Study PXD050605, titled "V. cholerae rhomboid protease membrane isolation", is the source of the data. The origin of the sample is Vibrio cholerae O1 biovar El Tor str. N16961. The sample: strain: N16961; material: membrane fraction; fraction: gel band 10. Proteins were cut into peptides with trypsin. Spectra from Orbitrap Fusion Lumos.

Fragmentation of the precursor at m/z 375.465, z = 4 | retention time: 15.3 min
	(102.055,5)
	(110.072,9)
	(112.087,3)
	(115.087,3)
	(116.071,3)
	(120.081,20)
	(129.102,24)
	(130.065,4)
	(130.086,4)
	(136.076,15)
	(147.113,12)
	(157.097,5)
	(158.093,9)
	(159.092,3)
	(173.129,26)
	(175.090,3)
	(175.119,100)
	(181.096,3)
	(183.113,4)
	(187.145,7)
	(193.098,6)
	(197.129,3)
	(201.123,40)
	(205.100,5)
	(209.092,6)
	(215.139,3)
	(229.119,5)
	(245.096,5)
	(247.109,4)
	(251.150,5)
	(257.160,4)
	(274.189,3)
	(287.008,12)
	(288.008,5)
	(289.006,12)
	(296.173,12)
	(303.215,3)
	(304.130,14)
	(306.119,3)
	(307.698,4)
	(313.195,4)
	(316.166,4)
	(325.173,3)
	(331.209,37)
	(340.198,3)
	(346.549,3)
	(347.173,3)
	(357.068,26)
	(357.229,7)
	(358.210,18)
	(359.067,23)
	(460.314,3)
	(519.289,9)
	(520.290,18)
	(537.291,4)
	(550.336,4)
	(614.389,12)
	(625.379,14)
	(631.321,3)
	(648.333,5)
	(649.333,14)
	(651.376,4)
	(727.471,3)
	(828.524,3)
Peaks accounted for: 175.119 = y1 +R | 625.379 = y5 | 313.195 = y5++ | 304.130 = b3 +TMA | 158.093 = y1-NH3 | 205.100 = a2 | 102.055 = imm(E) | 112.087 = imm(R-NH3)
Best hit: TMASLELKPQKPR (about even, 40%); or something unlisted (about even, 60%)